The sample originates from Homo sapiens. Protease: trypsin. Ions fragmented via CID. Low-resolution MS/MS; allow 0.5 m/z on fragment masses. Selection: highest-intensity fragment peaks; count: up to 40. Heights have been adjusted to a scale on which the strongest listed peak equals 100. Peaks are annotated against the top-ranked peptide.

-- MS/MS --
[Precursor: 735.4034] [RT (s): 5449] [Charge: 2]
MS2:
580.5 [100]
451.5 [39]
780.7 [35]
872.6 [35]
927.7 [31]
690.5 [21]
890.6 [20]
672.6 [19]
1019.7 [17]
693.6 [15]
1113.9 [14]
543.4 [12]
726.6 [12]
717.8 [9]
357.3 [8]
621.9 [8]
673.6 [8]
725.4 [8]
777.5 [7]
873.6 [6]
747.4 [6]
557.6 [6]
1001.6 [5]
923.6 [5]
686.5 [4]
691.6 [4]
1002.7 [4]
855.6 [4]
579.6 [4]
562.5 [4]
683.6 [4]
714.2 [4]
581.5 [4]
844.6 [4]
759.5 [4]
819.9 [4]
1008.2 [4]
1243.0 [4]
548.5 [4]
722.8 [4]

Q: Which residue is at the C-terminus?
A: K (lysine).

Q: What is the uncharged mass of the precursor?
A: A neutral mass of 1468.792 Da follows from (m/z − 1.00728) × 2.

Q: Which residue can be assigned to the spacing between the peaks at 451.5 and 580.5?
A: The difference is 129.0, which corresponds to glutamate (E), residue mass 129.0.

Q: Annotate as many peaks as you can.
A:
* 357.3 = b3
* 451.5 = y1
* 543.4 = b4
* 548.5 = y6-H2O²⁺
* 557.6 = y6²⁺
* 562.5 = y2-H2O
* 580.5 = y2
* 581.5 = y2 13C
* 621.9 = y7²⁺
* 672.6 = b5-H2O
* 690.5 = b5
* 691.6 = b5 13C
* 693.6 = y3
* 726.6 = parent-H2O²⁺
* 759.5 = b6-H2O
* 777.5 = b6
* 780.7 = y4
* 872.6 = b7-H2O
* 890.6 = b7
* 927.7 = y5
* 1001.6 = b8-H2O
* 1019.7 = b8
* 1113.9 = y6

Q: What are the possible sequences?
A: NIEWFSIEK[TMTpro] [firm]

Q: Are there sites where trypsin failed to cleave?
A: None present.

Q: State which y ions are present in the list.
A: y1, y2, y3, y4, y5, y6 and y7.

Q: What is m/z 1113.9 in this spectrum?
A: m/z 1113.9 = y6; the last 6 residues (WFSIEK), charge 1+.